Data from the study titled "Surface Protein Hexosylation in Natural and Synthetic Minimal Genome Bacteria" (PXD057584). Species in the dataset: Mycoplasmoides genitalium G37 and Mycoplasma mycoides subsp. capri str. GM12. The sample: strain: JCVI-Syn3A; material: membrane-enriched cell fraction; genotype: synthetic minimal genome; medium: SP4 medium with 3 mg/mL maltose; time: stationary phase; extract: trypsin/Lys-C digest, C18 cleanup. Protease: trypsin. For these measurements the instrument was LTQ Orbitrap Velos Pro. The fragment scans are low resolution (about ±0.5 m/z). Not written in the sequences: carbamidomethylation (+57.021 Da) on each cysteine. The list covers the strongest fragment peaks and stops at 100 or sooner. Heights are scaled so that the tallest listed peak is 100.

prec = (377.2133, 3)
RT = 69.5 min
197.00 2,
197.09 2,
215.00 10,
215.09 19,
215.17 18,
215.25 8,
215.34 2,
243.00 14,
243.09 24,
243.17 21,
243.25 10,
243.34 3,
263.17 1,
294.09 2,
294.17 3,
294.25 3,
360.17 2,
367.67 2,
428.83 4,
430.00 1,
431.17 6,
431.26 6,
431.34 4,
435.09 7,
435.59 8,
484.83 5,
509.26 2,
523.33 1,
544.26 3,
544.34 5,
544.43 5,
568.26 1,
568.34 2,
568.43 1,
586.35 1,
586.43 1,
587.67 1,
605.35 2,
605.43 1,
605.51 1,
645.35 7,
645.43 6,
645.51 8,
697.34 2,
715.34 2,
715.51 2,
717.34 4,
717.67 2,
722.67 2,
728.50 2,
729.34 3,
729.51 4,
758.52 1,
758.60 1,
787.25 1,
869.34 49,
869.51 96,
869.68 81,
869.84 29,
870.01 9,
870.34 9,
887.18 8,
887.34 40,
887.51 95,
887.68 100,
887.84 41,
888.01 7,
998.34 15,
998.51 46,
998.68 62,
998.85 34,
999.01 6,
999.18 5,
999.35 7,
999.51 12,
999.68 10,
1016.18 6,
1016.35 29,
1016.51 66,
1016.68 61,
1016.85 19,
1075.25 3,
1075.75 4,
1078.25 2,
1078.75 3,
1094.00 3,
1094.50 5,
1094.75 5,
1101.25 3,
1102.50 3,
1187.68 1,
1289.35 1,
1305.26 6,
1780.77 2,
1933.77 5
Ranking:
- LEELTLHFK 0.99
Modified residues: none
Formula: C53H84N12O15
Theoretical neutral mass: 1128.6179 Da
Precursor mass error: +0.1 ppm
Cleavages seen: 7 of 8
Termini: one end was not made by the enzyme
Stretches of unproven order: F8-K9
What each peak is:
215.09: a2
243.00: b2 or b4++
294.17: y2
431.26: y3
544.34: y4
586.35: b5
645.51: y5
758.52: y6
887.68: y7
999.51: y8-NH3
1016.51: y8